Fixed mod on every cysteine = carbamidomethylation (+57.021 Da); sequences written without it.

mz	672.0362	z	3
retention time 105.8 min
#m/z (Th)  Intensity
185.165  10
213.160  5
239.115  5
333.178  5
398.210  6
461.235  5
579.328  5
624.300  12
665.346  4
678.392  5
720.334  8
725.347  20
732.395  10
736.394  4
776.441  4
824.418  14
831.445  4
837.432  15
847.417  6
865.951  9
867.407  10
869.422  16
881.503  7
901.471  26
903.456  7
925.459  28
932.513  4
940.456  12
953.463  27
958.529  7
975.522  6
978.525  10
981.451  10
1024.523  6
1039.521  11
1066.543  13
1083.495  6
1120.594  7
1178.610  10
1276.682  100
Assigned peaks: y3 at 333.178, y4 at 461.235, y5 at 624.300, y6 at 725.347, y7 at 824.418, y8 at 953.463, y9 at 1066.543, y11 at 1276.682, y16^2 at 865.951, y17^2 at 901.471, b2 at 213.160, a2 at 185.165
Candidate: VIAGPGDKPLIEVTYQGEK
Chance of being right: 99%
Theoretical neutral mass: 2013.0783 Da
Precursor error: +4.2 ppm
Intensity explained: 51%
Bond coverage: 10 of 18
Protein: Heat shock protein 70, putative (BN1205_021100, A0A0F7V4M1)
Residues: 94-112
Organism: Toxoplasma gondii
Observed mass: 2013.087 Da

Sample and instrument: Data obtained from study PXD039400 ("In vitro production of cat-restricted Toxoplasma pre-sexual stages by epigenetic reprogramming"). Species listed for the study: Homo sapiens and Toxoplasma gondii RH. Experimental condition: strain: RH AP2XII-1 mAID / AP2XI-2 mAID; material: infected human foreskin fibroblast cells; genotype: AP2XII-1 and AP2XI-2 conditional double knockdown (auxin-inducible degron); treatment: indole-3-acetic acid (AP2 depletion); time: 48 h; medium: DMEM with 10% fetal bovine serum. The proteins had been digested by trypsin. The peptides were measured on Q Exactive HF.